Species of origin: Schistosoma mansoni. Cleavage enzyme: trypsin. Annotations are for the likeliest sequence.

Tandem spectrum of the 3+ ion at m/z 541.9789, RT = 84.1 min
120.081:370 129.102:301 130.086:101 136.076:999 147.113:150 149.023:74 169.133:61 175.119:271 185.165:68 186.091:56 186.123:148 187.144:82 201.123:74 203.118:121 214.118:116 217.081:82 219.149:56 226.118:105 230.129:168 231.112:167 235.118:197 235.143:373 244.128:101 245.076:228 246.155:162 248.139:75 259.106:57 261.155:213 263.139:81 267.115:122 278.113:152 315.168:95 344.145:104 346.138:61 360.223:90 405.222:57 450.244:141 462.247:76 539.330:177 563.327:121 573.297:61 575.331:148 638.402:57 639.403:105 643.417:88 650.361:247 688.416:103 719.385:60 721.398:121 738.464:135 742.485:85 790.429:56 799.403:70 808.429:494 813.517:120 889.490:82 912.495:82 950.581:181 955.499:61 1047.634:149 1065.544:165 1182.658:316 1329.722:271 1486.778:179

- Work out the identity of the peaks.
  m/z 147.113: y1
m/z 261.155: y2
m/z 360.223: y3
m/z 643.417: y6
m/z 742.485: y7
m/z 813.517: y8
m/z 950.581: y9
m/z 1047.634: y10
m/z 263.139: b2
m/z 129.102: y1-H2O
m/z 130.086: y1-NH3
m/z 244.128: y2-NH3
m/z 235.143: a2
m/z 315.168: int(NVT)
m/z 405.222: int(PHAV)
m/z 462.247: int(PHAVG)
m/z 575.331: int(PHAVGI)
m/z 136.076: imm Y

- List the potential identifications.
  VYNVTPHAVGIIVNK (confidence 99%)

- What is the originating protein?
  Large ribosomal subunit protein eL21 (A0A5K4FC99), residues 64 to 78; number of other genes with the same peptide: 2.